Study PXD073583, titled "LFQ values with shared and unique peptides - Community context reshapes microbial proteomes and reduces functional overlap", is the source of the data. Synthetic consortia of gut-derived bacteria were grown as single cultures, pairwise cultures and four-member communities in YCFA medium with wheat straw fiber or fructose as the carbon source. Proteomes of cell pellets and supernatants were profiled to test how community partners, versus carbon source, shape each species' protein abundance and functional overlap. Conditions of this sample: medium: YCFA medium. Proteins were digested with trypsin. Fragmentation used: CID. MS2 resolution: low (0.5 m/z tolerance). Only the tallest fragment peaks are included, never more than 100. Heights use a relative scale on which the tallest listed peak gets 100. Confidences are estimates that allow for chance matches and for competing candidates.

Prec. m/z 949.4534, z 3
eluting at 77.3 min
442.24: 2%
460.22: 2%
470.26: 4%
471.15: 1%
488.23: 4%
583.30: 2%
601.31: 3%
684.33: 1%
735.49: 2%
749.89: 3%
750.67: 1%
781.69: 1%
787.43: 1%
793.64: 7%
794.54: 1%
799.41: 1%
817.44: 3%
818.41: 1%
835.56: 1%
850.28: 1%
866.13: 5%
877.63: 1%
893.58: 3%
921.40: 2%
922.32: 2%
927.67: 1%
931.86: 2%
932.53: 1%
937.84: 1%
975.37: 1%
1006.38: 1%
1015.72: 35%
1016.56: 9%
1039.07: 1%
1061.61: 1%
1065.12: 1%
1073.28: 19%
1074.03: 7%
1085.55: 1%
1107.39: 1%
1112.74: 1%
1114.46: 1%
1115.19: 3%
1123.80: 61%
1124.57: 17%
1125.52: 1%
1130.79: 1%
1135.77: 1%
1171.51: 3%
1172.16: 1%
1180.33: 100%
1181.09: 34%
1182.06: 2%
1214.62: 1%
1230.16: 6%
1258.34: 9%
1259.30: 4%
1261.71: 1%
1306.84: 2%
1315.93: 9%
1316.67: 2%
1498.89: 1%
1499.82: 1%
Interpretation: SEN[Deamidated]GVITDPFSLSPEHTLADADSLMAK
P(correct): 0.90
Also possible: none in contention
Modified residues: deamidation on N3 | Matched intensity: 66% | Backbone bonds with an ion: 10 of 26 | Measured neutral mass: 2845.338 Da
What each peak is: 460.22 = a5, 470.26 = b5-H2O, 471.15 = b5-H2O iso1, 488.23 = b5, 601.31 = b6, 749.89 = y14^2, 793.64 = y15^2, 817.44 = b8, 818.41 = b8 iso1, 893.58 = y17^2, 921.40 = y9, 922.32 = y9 iso1, 1015.72 = y19^2, 1073.28 = y20^2, 1123.80 = y21^2, 1180.33 = y22^2, 1258.34 = y24^2, 1315.93 = y25^2